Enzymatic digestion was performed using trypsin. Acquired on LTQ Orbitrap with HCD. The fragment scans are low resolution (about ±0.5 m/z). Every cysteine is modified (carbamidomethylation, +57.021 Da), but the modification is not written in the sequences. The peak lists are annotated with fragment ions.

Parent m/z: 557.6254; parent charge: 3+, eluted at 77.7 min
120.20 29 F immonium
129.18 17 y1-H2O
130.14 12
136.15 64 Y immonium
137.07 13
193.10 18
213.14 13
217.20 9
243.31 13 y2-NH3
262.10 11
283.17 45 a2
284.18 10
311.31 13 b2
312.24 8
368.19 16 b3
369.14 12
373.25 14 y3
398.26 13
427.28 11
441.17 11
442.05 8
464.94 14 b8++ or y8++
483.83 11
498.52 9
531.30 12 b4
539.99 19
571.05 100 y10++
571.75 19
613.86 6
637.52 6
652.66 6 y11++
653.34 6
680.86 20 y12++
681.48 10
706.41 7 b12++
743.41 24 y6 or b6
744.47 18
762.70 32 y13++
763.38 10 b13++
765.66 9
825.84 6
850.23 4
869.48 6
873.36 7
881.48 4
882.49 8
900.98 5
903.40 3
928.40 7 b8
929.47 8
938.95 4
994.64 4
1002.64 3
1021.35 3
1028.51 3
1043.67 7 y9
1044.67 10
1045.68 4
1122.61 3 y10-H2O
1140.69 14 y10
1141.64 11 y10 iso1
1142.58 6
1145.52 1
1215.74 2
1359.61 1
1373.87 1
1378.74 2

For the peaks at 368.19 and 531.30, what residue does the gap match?
For a gap of 163.11, the match is tyrosine (Y), with residue mass 163.06.

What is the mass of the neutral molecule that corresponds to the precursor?
Result 1669.854 Da; calc: (m/z − 1.00728) × 3.

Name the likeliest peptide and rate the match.
FYGYPDGKPCILIK (high)

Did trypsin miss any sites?
Count: 0.